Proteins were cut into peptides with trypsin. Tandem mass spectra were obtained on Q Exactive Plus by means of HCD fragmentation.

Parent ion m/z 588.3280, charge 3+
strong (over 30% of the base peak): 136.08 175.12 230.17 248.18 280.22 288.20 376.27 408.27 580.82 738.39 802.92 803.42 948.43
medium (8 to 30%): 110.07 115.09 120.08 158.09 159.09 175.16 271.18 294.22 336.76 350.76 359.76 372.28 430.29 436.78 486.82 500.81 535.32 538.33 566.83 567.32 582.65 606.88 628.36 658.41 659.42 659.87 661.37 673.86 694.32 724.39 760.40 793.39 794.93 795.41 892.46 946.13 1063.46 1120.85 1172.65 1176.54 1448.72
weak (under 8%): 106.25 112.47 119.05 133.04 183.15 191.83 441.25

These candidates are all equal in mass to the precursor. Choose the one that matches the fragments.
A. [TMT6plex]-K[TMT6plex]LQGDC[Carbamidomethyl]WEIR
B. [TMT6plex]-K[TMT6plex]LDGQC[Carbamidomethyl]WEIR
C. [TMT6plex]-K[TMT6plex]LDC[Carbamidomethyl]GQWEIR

Option B. b and y ions matched to peaks: 11 for A, 14 for B and 12 for C.

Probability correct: 0.99
Peak labels:
* 133.04 = imm C(cam)
* 158.09 = y1-NH3+
* 159.09 = imm W
* 175.12 = y1+
* 230.17 = intact tag
* 271.18 = y2-NH3+
* 288.20 = y2+
* 294.22 = b1++
* 350.76 = b2++
* 408.27 = b3++
* 436.78 = b4++
* 500.81 = b5++
* 580.82 = b6++
* 582.65 = precursor-NH3+++
* 673.86 = b7++
* 738.39 = b8++
* 794.93 = b9++
* 948.43 = y7+
* 1063.46 = y8+
* 1176.54 = y9+